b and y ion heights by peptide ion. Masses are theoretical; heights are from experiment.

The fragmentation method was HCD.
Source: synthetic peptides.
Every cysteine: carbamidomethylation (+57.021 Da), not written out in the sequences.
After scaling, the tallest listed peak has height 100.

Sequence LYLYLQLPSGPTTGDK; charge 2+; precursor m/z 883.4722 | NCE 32
m=147.113 h=2 y1+
m=277.155 h=51 b2+
m=319.161 h=4 y3+
m=390.239 h=33 b3+
m=420.209 h=4 y4+
m=553.302 h=10 b4+
m=618.309 h=8 y6+
m=666.386 h=4 b5+
m=675.331 h=12 y7+
m=762.363 h=6 y8+
m=794.445 h=6 b6+
m=859.416 h=100 y9+
m=907.529 h=2 b7+
m=972.500 h=29 y10+
m=1100.558 h=11 y11+
m=1213.642 h=14 y12+
m=1376.706 h=7 y13+
m=1489.790 h=2 y14+

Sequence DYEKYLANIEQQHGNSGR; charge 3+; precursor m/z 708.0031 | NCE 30
m=175.119 h=18 y1+
m=232.140 h=10 y2+
m=279.098 h=56 b2+
m=314.152 h=19 y6++
m=408.140 h=22 b3+
m=433.215 h=28 y4+
m=442.213 h=18 b7++
m=490.237 h=82 y5+
m=506.731 h=55 y9++
m=563.273 h=100 y10++
m=627.296 h=83 y6+
m=755.354 h=52 y7+
m=857.935 h=66 y15++
m=883.420 h=52 b7+
m=922.456 h=47 y16++
m=997.463 h=12 b8+
m=1012.456 h=77 y9+
m=1125.540 h=30 y10+

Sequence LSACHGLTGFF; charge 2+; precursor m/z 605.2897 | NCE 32
m=166.086 h=100 y1+
m=201.123 h=8 b2+
m=313.155 h=24 y2+
m=449.216 h=4 b9++
m=569.250 h=8 b5+
m=626.271 h=19 b6+
m=739.356 h=16 b7+
m=778.388 h=5 y7+
m=840.403 h=10 b8+
m=897.425 h=42 b9+
m=1044.493 h=20 b10+
m=1096.488 h=7 y10+